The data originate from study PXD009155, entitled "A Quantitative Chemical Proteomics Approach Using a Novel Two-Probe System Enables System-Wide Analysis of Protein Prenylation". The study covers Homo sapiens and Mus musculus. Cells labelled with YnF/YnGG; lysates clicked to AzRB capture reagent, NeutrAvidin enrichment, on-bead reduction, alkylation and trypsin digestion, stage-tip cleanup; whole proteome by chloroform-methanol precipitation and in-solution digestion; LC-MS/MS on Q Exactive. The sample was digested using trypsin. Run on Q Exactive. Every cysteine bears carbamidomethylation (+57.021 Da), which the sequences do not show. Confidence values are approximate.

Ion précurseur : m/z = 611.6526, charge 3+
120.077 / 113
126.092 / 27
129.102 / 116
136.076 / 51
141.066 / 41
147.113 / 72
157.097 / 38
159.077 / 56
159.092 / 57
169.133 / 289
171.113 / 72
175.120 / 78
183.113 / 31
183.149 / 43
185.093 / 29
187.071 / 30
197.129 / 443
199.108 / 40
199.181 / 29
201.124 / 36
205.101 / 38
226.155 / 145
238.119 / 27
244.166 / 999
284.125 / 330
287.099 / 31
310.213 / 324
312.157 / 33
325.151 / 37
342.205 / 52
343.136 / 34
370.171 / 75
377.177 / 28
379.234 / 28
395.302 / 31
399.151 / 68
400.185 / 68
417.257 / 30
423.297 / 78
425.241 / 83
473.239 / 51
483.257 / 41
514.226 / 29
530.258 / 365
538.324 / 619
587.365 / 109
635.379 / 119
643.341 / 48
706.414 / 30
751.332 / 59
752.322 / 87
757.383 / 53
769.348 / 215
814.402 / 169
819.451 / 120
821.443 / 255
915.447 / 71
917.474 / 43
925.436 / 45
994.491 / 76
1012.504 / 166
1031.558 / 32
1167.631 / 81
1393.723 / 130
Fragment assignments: y1+ 147.113 | y2+ 244.166 | y5+ 473.239 | y6+ 530.258 | y7+ 643.341 | y8+ 757.383 | y9+ 814.402 | y10+ 915.447 | y11+ 1012.504 | b2+ 197.129 | b3+ 310.213 | b4+ 423.297 | b5+ 538.324 | b6+ 635.379 | b7+ 706.414 | b8+ 821.443 | y1-H2O+ 129.102 | y2-H2O+ 226.155 | y11-H2O+ 994.491 | a2+ 169.133 | a4+ 395.302 | int. TG-H2O 141.066 | int. TG 159.077 | int. LG 171.113 | int. AD 187.071 | int. PT 199.108 | int. DPA 284.125 | int. GGGD 287.099 | int. ILD 342.205 | int. PTGN 370.171 | int. DPAD 399.151 | int. PTGNL 483.257
Candidate: PVILDPADPTGNLGGGDPK (firm, 99%)
Mods: none | Elemental formula: C80H129N21O28 | Calculated monoisotopic mass: 1831.9316 Da | Matched intensity: 74% | Backbone bonds with an ion: 15 of 18 | Protein's organism: Homo sapiens | Neutral mass: 1831.936 Da | Stretches of unproven order: P1-V2, G15-D17